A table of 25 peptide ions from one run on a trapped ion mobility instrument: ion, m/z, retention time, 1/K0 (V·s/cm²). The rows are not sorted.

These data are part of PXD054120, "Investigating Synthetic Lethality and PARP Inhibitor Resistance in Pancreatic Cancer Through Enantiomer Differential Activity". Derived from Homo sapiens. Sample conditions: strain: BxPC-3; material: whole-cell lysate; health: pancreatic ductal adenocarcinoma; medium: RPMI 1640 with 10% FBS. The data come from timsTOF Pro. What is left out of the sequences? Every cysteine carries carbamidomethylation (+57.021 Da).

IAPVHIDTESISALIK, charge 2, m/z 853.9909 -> 1/K0 1.127, RT 43.5 min
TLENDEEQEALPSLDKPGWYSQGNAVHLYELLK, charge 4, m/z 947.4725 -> 1/K0 1.172, RT 47.8 min
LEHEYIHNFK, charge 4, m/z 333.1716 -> 1/K0 0.711, RT 18.3 min
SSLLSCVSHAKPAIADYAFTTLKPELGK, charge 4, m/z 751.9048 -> 1/K0 1.046, RT 42.9 min
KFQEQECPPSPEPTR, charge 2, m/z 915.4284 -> 1/K0 1.095, RT 18.8 min
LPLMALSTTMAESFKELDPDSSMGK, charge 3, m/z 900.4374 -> 1/K0 1.087, RT 57.0 min
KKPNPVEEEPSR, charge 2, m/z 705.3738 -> 1/K0 0.952, RT 11.6 min
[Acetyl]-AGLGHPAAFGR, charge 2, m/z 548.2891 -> 1/K0 0.887, RT 27.3 min
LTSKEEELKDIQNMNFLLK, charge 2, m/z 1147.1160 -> 1/K0 1.361, RT 40.2 min
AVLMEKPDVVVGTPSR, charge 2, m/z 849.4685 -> 1/K0 1.109, RT 29.9 min
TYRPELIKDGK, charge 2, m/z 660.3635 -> 1/K0 0.994, RT 17.1 min
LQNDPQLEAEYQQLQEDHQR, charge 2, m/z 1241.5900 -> 1/K0 1.252, RT 31.5 min
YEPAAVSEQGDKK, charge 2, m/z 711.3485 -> 1/K0 1.027, RT 14.2 min
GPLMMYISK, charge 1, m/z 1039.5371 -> 1/K0 1.190, RT 34.7 min
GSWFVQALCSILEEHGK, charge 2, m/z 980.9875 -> 1/K0 1.198, RT 56.7 min
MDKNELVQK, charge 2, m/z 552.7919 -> 1/K0 0.874, RT 22.5 min
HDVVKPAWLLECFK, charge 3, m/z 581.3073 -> 1/K0 0.887, RT 40.4 min
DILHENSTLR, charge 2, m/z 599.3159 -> 1/K0 0.944, RT 18.9 min
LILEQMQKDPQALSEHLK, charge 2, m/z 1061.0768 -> 1/K0 1.251, RT 33.6 min
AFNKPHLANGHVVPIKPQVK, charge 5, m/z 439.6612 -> 1/K0 0.804, RT 21.8 min
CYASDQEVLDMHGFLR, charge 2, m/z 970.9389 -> 1/K0 1.203, RT 39.4 min
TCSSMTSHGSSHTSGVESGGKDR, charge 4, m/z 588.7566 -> 1/K0 0.876, RT 7.7 min
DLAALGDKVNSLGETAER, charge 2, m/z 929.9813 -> 1/K0 1.140, RT 35.4 min
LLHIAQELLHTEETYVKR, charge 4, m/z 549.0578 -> 1/K0 0.832, RT 39.4 min
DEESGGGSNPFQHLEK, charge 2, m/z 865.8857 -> 1/K0 1.072, RT 26.8 min